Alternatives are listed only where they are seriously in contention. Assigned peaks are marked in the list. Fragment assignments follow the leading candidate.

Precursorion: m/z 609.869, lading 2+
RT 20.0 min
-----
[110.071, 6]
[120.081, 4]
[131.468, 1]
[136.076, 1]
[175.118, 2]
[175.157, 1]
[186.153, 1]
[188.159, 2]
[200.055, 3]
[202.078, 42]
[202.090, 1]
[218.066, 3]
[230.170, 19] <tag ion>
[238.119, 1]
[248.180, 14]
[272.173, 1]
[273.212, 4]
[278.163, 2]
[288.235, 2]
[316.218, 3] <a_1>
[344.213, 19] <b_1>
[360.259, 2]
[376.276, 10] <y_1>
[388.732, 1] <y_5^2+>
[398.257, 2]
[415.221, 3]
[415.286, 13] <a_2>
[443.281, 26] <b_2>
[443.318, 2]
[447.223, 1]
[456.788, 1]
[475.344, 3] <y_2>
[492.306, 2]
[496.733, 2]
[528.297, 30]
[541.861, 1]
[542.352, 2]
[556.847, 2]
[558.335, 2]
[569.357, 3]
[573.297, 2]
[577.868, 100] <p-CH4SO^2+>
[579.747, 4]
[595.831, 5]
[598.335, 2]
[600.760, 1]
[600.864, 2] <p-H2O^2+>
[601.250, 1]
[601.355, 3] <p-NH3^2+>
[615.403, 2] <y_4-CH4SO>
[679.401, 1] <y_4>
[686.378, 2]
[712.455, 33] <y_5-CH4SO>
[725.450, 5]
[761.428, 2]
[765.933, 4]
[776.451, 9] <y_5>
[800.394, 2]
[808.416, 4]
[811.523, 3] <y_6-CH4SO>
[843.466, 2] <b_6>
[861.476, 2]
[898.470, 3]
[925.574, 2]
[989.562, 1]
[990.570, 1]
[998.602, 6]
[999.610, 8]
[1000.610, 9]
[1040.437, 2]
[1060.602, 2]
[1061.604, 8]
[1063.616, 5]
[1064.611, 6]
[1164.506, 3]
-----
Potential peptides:
1. [+229.1629]-NVPGM[+15.9949]VK[+229.1629] (0.95)
Formula: C48[13C]8H97N11[15N]2O14S
Monoisotopic mass: 1217.7208 Da
Bonds covered: 5 of 6
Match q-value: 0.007
Measured neutral mass: 1217.723 Da

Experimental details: Source organism: Chryseobacterium sp. P567. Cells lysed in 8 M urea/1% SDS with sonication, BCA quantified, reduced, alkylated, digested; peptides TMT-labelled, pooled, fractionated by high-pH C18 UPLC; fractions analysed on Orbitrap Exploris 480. Sample conditions: strain: WX1; material: cells; time: 24 h; medium: doxycycline degradation medium. Proteolytic enzyme: trypsin. MS/MS on Orbitrap Exploris 480, fragmentation by HCD.